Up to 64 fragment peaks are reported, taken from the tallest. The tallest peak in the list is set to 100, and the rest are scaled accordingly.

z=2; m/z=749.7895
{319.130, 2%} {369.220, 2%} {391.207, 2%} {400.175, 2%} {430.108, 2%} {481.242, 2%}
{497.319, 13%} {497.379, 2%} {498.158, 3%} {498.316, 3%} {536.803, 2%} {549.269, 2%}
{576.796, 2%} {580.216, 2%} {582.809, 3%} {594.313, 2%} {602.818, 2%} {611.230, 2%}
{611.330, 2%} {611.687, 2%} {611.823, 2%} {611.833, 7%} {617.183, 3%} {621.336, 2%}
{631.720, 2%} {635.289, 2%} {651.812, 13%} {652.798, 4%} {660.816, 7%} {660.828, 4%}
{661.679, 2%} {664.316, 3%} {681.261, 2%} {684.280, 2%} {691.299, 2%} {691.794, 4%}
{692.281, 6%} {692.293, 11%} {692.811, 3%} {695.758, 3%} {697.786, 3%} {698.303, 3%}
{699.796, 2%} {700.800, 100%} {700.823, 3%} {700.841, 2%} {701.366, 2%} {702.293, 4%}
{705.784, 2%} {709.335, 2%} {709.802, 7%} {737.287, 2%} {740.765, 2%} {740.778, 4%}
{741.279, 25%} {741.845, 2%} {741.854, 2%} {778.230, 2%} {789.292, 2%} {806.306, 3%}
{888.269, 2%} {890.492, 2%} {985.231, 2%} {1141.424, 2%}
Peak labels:
mz,ion
400.175,b3-H3PO4
497.319,y4
498.158,b3
611.230,b4
664.316,y5
700.800,precursor-H3PO4++
737.287,b6-H3PO4
740.778,precursor-H2O++
741.279,precursor-NH3++
778.230,b5
985.231,b7-NH3
Candidates: {"C(+57.02)RT(+79.97)LS(+79.97)GS(+79.97)PRPK": 0.35}
Measured neutral mass: 1497.564 Da

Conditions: The origin of the sample is Homo sapiens. Conditions of this sample: strain: HEK293T; material: cell lysate; extract: TiO2 phosphopeptide enrichment. Proteins were digested with trypsin.